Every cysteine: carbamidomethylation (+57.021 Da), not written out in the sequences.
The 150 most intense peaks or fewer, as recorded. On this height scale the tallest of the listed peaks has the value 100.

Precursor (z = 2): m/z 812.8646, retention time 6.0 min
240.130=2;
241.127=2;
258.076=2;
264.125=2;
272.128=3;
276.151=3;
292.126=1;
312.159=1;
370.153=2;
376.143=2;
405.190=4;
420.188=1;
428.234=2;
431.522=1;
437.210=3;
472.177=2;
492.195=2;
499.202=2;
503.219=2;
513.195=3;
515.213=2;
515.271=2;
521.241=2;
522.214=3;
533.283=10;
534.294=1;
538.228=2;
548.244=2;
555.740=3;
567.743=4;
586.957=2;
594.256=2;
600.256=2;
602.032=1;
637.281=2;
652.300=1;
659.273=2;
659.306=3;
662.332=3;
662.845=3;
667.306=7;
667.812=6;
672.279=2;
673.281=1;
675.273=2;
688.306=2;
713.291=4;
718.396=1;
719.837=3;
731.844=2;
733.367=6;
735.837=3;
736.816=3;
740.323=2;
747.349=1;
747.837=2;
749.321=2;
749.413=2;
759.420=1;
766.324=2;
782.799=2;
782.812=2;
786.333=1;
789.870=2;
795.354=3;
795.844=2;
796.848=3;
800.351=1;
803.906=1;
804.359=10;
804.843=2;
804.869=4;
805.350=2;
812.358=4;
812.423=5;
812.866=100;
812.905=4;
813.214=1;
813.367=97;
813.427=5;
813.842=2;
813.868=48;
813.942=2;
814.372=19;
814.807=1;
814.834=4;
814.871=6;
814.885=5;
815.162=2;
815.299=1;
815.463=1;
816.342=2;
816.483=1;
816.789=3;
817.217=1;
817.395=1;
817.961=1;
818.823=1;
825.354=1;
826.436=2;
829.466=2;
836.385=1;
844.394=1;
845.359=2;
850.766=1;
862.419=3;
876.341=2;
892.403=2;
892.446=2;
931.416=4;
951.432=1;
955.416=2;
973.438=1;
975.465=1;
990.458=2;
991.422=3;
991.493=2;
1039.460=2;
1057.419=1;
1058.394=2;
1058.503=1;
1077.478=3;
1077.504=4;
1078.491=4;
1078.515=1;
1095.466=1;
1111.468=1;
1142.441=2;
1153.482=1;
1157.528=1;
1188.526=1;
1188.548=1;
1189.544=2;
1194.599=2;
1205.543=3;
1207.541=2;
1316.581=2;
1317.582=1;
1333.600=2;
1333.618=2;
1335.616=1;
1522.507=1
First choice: YQQQSQEAEKEEK
Reliability: 99%
Modified residues: none | Molecular formula: C67H105N19O28 | Intensity explained: 60% | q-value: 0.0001 | Neutral mass: 1623.715 Da | Termini: one end was not made by the enzyme | Residues the ladder does not order: Y1-Q2, E12-K13
What each peak is: y2+ 276.151, y3+ 405.190, y4+ 533.283, y5+ 662.332, y6+ 733.367, y7+ 862.419, y8+ 990.458, y9+ 1077.504, y10+ 1205.543, y11+ 1333.618, y11++ 667.306, b2+ 292.126, b3+ 420.188, b4+ 548.244, y4-H2O+ 515.271, y7-H2O+ 844.394, y8-NH3+ 973.438, y10-NH3+ 1188.526, y11-NH3+ 1316.581, precursor-NH3++ 804.359, precursor++ 812.866, y11++ 13C 667.812, precursor++ 13C 813.367, precursor++ 13C2 813.868, precursor++ 13C3 814.372, y9+ 13C 1078.515, y11-NH3+ 13C 1317.582

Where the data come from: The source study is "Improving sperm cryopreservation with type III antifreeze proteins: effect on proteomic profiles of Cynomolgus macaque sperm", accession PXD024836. The sample: organism: Macaca fascicularis; material: sperm. Digest: trypsin. The spectra were recorded on timsTOF Pro.